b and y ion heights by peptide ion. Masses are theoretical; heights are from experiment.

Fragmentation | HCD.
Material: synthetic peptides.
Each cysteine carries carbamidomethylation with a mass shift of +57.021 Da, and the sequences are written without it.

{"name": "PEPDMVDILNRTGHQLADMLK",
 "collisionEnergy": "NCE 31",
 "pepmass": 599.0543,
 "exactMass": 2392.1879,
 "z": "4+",
 "m_z": [1035.527,978.014,912.493,862.959,818.444,805.446,784.318,748.904,723.038,692.362,690.687,690.385,668.327,652.345,635.340,608.665,577.301,575.642,570.223,568.611,537.300,439.182,391.237,260.197,227.103,147.113],
 "y": [12,14,16,35,6,12,6,26,100,15,5,10,5,5,3,6,7,7,5,4,7,3,9,5,54,13],
 "annotation": ["y18^2+","y17^2+","y16^2+","y15^2+","y7","y14^2+","b7","y13^2+","y19^3+","y12^2+","y18^3+","y6","b18^3+","y17^3+","y11^2+","y16^3+","y5","y15^3+","b5","b15^3+","y14^3+","b4","y3","y2","b2","y1"]}

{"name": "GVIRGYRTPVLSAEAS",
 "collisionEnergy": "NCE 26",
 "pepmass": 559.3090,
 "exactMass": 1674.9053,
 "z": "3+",
 "m_z": [785.939,750.420,685.899,650.380,606.864,597.312,550.322,464.199,452.262,426.282,401.738,377.167,306.130,242.156,177.087,157.097,106.050],
 "y": [48,100,28,9,7,1,4,1,1,1,1,1,1,1,14,1,22],
 "annotation": ["b15^2+","b14^2+","b13^2+","b12^2+","b11^2+","y11^2+","b10^2+","y5","b8^2+","b4","b7^2+","y4","y3","b5^2+","y2","b2","y1"]}

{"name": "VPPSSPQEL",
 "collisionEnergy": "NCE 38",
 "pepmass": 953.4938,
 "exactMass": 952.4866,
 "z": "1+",
 "m_z": [854.425,757.373,573.288,486.256,468.245,389.203,294.181,197.128,132.102],
 "y": [100,16,11,67,13,8,5,45,10],
 "annotation": ["y8","y7","y5","y4","b5","y3","b3","b2","y1"]}

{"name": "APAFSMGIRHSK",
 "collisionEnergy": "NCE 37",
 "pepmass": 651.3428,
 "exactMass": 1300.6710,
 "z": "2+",
 "m_z": [1133.588,1062.551,931.482,915.483,828.451,697.410,615.824,567.298,531.779,527.305,458.245,387.203,371.204,240.134,234.145,169.097,147.113],
 "y": [57,59,6,80,31,41,18,9,9,13,8,6,7,42,10,100,19],
 "annotation": ["y10","y9","b9","y8","y7","y6","y11^2+","y10^2+","y9^2+","y4","y8^2+","b4","y3","b3","y2","b2","y1"]}

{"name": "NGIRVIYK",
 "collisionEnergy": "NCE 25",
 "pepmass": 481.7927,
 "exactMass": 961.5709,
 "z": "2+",
 "m_z": [816.473,678.430,653.409,424.771,423.260,310.176,221.132,147.113],
 "y": [72,8,54,12,10,34,100,73],
 "annotation": ["b7","y5","b6","y7^2+","y3","y2","b4^2+","y1"]}

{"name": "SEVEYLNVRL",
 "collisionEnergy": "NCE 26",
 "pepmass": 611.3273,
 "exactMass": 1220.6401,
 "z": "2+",
 "m_z": [1134.615,1005.573,934.452,906.504,835.383,777.462,721.340,614.398,608.256,545.780,503.290,501.314,453.756,445.193,389.235,387.271,316.150,288.203,217.082,132.102],
 "y": [1,66,2,100,1,93,4,48,8,3,15,34,1,19,3,9,31,13,87,1],
 "annotation": ["y9","y8","b8","y7","b7","y6","b6","y5","b5","b9^2+","y8^2+","y4","y7^2+","b4","y6^2+","y3","b3","y2","b2","y1"]}

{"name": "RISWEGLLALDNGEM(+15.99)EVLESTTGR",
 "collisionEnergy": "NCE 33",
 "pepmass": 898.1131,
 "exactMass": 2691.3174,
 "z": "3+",
 "m_z": [1254.684,1139.657,1138.541,1026.573,991.505,955.536,862.463,842.452,763.394,729.368,672.346,650.310,521.268,434.236,421.730,333.188,232.140,175.119],
 "y": [31,28,16,61,23,39,34,58,100,24,11,49,54,25,9,19,13,30],
 "annotation": ["b11","b10","y10","b9","y9","b8","y8","b7","y7","b6","b5","y6","y5","y4","b7^2+","y3","y2","y1"]}

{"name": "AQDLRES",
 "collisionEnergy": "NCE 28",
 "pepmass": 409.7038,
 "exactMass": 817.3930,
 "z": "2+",
 "m_z": [747.363,713.358,619.305,504.278,391.194,315.130,200.103],
 "y": [7,1,100,62,11,3,18],
 "annotation": ["y6","b6","y5","y4","y3","b3","b2"]}

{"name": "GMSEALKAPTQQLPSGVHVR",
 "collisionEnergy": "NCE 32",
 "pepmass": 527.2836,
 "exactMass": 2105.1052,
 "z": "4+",
 "m_z": [1318.723,1120.622,992.564,864.505,851.492,815.973,788.397,770.395,759.431,751.421,726.879,717.360,695.383,659.865,654.368,611.339,567.336,544.318,510.315,506.623,496.785,463.925,440.246,432.756,411.246,405.144,376.214,327.688,284.172,276.101,274.187,251.145,206.127,189.069,175.119],
 "y": [1,1,3,7,1,1,2,1,3,100,3,1,3,3,19,1,8,1,1,1,1,1,2,4,7,1,36,2,1,4,2,1,3,11,3],
 "annotation": ["y12","y10","y9","y8","y16^2+","y15^2+","b8","b15^2+","y14^2+","y7","b14^2+","b7","y13^2+","y12^2+","y6","y11^2+","y5","y15^3+","y4","y14^3+","y9^2+","y13^3+","y12^3+","y8^2+","y3","b4","y7^2+","y6^2+","y5^2+","b3","y2","y7^3+","y3^2+","b2","y1"]}

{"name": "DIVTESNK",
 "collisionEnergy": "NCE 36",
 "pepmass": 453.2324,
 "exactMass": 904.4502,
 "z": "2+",
 "m_z": [677.346,578.278,477.230,348.188,261.156,229.118,147.113],
 "y": [75,80,31,69,46,56,100],
 "annotation": ["y6","y5","y4","y3","y2","b2","y1"]}

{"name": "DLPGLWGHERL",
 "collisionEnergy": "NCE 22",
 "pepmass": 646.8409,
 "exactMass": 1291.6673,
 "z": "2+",
 "m_z": [1161.580,1064.564,1005.479,967.511,910.489,797.405,682.356,611.326,589.327,581.294,532.785,496.277,455.748,417.246,383.193,288.203,229.118,132.102],
 "y": [3,10,1,3,1,10,1,8,10,8,100,3,1,2,2,1,4,4],
 "annotation": ["b10","y9","b9","y8","y7","y6","b6","y5","y10^2+","b10^2+","y9^2+","b5","y7^2+","y3","b4","y2","b2","y1"]}

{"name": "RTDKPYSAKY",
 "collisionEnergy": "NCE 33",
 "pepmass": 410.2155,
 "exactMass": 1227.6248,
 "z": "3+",
 "m_z": [919.463,848.426,761.394,728.361,631.309,598.331,524.283,501.278,468.245,460.235,424.717,381.213,373.183,364.684,310.176,299.669,258.156,251.143,182.081],
 "y": [9,3,6,8,18,1,12,72,24,12,3,12,100,14,24,17,9,2,48],
 "annotation": ["b8","b7","b6","y6","y5","b5","b9^2+","b4","y4","b8^2+","b7^2+","y3","b3","y6^2+","y2","b5^2+","b2","b4^2+","y1"]}